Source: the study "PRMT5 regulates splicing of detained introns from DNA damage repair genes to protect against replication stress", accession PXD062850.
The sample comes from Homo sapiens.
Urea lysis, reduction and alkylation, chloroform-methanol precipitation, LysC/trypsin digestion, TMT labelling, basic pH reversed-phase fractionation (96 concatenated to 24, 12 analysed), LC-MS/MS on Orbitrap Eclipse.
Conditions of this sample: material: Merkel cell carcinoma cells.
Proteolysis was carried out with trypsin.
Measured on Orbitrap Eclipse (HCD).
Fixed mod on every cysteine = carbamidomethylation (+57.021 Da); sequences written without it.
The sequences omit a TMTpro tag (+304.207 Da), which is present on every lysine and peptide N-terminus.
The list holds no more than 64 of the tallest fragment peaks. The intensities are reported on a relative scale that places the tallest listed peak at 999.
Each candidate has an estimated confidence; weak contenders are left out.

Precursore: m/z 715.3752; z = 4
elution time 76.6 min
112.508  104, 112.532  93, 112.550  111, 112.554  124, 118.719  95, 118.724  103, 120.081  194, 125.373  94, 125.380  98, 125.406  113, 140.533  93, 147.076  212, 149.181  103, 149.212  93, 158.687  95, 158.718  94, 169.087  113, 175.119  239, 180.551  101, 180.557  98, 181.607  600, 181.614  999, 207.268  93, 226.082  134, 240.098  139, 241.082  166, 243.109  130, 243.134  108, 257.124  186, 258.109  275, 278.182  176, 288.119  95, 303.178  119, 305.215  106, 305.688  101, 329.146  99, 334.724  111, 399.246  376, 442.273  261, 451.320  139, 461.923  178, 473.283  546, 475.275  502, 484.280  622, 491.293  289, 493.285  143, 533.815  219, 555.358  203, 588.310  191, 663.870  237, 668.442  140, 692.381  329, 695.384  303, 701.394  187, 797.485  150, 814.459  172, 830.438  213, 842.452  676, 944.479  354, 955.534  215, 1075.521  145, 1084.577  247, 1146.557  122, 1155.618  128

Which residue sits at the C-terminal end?
Arginine, symbol R.

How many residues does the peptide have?
23 residues long.

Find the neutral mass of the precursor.
A neutral mass of 2857.472 Da follows from (m/z − 1.00728) × 4.

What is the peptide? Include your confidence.
HLLESTVNQGLSEAMNELDAVQR
Estimated probability: 0.99

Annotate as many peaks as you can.
484.28 is b6-H2O++, 473.28 is y4, 399.25 is b4++, 944.48 is y8, 692.38 is b10++, 442.27 is b1, 175.12 is y1, 663.87 is b9++, 533.82 is b7-H2O++, 830.44 is y7, 555.36 is b2, 588.31 is y5, 701.39 is y6, 278.18 is b2++, 797.49 is b4, 1075.52 is y9, 493.29 is b6++, 668.44 is b3, 1146.56 is y10, 303.18 is y2, 334.72 is b3++, 305.22 is tag ion, 288.12 is SEA internal

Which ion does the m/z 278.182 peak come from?
The identity of the m/z 278.182 peak is b2++: the first 2 residues (HL), charge 2+.

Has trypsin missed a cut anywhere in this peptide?
None were missed.

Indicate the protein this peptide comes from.
Kinetochore protein NDC80 homolog (NDC80, O14777), residues 540 to 562.